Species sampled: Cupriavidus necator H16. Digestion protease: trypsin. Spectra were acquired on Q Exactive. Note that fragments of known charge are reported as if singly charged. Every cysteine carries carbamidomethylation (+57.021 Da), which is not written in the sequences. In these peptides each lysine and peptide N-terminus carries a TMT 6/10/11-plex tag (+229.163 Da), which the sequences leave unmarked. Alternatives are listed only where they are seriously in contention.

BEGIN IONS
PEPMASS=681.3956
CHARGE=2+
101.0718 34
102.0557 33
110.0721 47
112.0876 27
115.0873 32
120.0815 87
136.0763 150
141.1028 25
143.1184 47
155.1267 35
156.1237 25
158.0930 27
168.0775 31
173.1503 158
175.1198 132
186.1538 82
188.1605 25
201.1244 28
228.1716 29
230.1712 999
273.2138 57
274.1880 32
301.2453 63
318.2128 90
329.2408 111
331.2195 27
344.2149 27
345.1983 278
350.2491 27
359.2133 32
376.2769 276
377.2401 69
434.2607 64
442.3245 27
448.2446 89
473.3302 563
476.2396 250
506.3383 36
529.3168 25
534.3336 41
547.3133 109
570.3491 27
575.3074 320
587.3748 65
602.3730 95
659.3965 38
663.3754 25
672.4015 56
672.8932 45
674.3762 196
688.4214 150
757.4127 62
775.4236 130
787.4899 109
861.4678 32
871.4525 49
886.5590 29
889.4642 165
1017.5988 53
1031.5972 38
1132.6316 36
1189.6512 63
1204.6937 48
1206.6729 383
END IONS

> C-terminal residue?
Lysine, K.

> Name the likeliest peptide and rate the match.
DMVVTNPK 99%

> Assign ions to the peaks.
201.1244 = internal-VT; 230.1712 = intact tag; 345.1983 = b(1); 376.2769 = y(1); 448.2446 = a(2); 473.3302 = y(2); 476.2396 = b(2); 547.3133 = a(3); 570.3491 = y(3)-NH3; 575.3074 = b(3); 587.3748 = y(3); 674.3762 = b(4); 688.4214 = y(4); 757.4127 = b(5)-H2O; 775.4236 = b(5); 787.4899 = y(5); 861.4678 = a(6); 871.4525 = b(6)-H2O; 886.5590 = y(6); 889.4642 = b(6); 1017.5988 = y(7)

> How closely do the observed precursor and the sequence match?
The calculated m/z equals 681.3968; accordingly, the error equals -1.7 ppm.

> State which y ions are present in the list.
y1, y2, y3, y4, y5, y6 and y7.